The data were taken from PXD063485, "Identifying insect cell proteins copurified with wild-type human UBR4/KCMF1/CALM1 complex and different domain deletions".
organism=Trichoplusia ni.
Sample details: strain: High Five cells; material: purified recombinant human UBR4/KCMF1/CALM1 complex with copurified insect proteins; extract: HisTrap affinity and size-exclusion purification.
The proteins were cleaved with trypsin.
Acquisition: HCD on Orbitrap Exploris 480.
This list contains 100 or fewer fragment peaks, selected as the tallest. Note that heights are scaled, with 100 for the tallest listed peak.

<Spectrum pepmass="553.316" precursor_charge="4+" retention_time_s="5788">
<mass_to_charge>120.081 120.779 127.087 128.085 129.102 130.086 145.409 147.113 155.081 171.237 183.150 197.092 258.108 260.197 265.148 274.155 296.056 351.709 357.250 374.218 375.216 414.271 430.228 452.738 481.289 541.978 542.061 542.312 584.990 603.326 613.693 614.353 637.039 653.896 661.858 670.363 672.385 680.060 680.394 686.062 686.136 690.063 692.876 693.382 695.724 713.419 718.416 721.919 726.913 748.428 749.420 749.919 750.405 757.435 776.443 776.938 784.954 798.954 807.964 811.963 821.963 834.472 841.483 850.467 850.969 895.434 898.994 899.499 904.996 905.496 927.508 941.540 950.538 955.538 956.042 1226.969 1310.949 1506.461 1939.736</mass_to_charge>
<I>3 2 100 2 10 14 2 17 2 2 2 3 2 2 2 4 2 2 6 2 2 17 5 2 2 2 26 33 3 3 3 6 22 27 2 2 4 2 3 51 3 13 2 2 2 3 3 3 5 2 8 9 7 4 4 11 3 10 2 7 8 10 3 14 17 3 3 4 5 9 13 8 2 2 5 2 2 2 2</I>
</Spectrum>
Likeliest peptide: (cam)-PFARFVEPGRVALVAEGPLK
Probability: 0.80
Observed mass: 2209.235 Da
Ions assigned: 147.113 y1, 260.197 y2, 357.250 y3, 414.271 y4, 614.353 y6, 713.419 y7, 653.896 y13^2, 718.416 y14^2, 841.483 y16^2, 637.039 y18^3, 686.062 y19^3, 155.081 b1, 265.148 b4^2, 452.738 b7^2, 692.876 b12^2, 749.420 b13^2, 798.954 b14^2, 834.472 b15^2, 898.994 b16^2, 927.508 b17^2, 129.102 y1-H2O, 130.086 y1-NH3, 127.087 a1, 274.155 a2, 258.108 int. AEG, 375.216 int. FAR, 481.289 int. PGRVA, 120.081 immonium F, 693.382 b12^2 isotope, 749.919 b13^2 isotope, 899.499 b16^2 isotope